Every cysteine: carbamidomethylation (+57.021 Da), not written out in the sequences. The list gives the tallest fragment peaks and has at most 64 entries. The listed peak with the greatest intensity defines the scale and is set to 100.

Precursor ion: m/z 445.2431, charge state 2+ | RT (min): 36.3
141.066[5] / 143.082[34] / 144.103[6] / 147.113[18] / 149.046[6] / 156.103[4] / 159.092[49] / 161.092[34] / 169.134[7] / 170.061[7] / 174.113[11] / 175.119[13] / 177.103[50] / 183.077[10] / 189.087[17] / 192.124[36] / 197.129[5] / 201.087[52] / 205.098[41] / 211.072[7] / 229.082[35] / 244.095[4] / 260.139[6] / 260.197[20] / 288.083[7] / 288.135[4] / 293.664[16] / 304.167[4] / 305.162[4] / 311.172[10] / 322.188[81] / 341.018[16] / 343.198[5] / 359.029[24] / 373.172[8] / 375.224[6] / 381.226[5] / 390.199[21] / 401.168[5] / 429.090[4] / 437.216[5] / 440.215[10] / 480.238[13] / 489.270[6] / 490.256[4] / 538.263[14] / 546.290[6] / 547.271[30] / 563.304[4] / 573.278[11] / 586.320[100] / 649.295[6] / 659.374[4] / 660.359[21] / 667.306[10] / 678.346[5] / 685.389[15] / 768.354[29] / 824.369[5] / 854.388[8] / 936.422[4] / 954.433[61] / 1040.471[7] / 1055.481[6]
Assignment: GFVPVNEK
ID confidence: very strong, 98%
PTMs: none | Theoretical neutral mass: 888.4705 Da | Mass error: +1.3 ppm | Intensity explained: 28% | Backbone bonds with an ion: 5 of 7 | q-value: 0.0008 | Organism: Chlamydomonas reinhardtii | Order taken from the database: G1-F2, N6-E7
Annotated peaks:
141.066[5] = ? / 143.082[34] = ? / 144.103[6] = ? / 147.113[18] = y1+ / 149.046[6] = ? / 156.103[4] = ? / 159.092[49] = ? / 161.092[34] = ? / 169.134[7] = ? / 170.061[7] = ? / 174.113[11] = ? / 175.119[13] = ? / 177.103[50] = a2+ / 183.077[10] = ? / 189.087[17] = ? / 192.124[36] = ? / 197.129[5] = ? / 201.087[52] = ? / 205.098[41] = b2+ / 211.072[7] = ? / 229.082[35] = ? / 244.095[4] = ? / 260.139[6] = ? / 260.197[20] = ? / 288.083[7] = ? / 288.135[4] = ? / 293.664[16] = y5++ / 304.167[4] = b3+ / 305.162[4] = ? / 311.172[10] = internal PVN / 322.188[81] = ? / 341.018[16] = ? / 343.198[5] = y6++ / 359.029[24] = ? / 373.172[8] = y3-NH3+ / 375.224[6] = ? / 381.226[5] = ? / 390.199[21] = y3+ / 401.168[5] = ? / 429.090[4] = ? / 437.216[5] = ? / 440.215[10] = internal PVNE / 480.238[13] = ? / 489.270[6] = y4+ / 490.256[4] = ? / 538.263[14] = ? / 546.290[6] = ? / 547.271[30] = ? / 563.304[4] = ? / 573.278[11] = ? / 586.320[100] = y5+ / 649.295[6] = ? / 659.374[4] = ? / 660.359[21] = ? / 667.306[10] = ? / 678.346[5] = ? / 685.389[15] = y6+ / 768.354[29] = ? / 824.369[5] = ? / 854.388[8] = ? / 936.422[4] = ? / 954.433[61] = ? / 1040.471[7] = ? / 1055.481[6] = ?

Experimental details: Species: Chlamydomonas reinhardtii. Digestion enzyme: trypsin. Instrument = Orbitrap Exploris 480.